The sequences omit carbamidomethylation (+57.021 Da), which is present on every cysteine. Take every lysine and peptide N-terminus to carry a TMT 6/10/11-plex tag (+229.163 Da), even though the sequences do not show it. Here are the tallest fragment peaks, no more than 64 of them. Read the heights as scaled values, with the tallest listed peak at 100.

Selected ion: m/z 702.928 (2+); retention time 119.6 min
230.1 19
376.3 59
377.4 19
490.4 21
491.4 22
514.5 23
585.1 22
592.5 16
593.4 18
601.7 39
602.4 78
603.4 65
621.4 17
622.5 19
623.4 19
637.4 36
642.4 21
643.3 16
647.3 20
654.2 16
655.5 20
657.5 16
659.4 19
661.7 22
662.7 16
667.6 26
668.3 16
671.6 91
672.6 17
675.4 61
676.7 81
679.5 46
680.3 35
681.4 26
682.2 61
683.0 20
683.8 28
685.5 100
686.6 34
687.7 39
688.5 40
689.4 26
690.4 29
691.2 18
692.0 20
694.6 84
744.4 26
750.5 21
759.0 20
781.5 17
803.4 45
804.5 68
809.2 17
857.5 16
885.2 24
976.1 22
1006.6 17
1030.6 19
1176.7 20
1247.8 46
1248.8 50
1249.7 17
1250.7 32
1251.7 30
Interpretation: GLNSSDLLK
Reliability: 0.90
Modifications: only the fixed ones | Monoisotopic mass: 1403.8390 Da | Intensity explained: 13% | Bond coverage: 3 of 8 | Protein match: Myosin-3 (Myh3, P13541) | Observed mass: 1403.841 Da | Cleavage: one end was not made by the enzyme | Residues the ladder does not order: G1-S4, S5-D6
Annotated peaks:
230.1 19 ?
376.3 59 y1
377.4 19 y1 isotope
490.4 21 ?
491.4 22 ?
514.5 23 ?
585.1 22 ?
592.5 16 ?
593.4 18 ?
601.7 39 ?
602.4 78 y3
603.4 65 ?
621.4 17 ?
622.5 19 ?
623.4 19 ?
637.4 36 ?
642.4 21 ?
643.3 16 ?
647.3 20 ?
654.2 16 ?
655.5 20 ?
657.5 16 ?
659.4 19 ?
661.7 22 ?
662.7 16 ?
667.6 26 ?
668.3 16 ?
671.6 91 ?
672.6 17 ?
675.4 61 ?
676.7 81 ?
679.5 46 ?
680.3 35 ?
681.4 26 ?
682.2 61 ?
683.0 20 ?
683.8 28 ?
685.5 100 ?
686.6 34 ?
687.7 39 ?
688.5 40 ?
689.4 26 ?
690.4 29 ?
691.2 18 ?
692.0 20 ?
694.6 84 ?
744.4 26 ?
750.5 21 ?
759.0 20 ?
781.5 17 ?
803.4 45 b6
804.5 68 y5
809.2 17 ?
857.5 16 ?
885.2 24 ?
976.1 22 ?
1006.6 17 ?
1030.6 19 ?
1176.7 20 ?
1247.8 46 ?
1248.8 50 ?
1249.7 17 ?
1250.7 32 ?
1251.7 30 ?

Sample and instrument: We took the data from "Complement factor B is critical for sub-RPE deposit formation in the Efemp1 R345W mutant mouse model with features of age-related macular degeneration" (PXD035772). Sample species: Mus musculus. Digest: trypsin. Fragmentation by CID; spectra measured on Orbitrap Fusion Lumos. Fragment masses are of low resolution, good to about 0.5 m/z.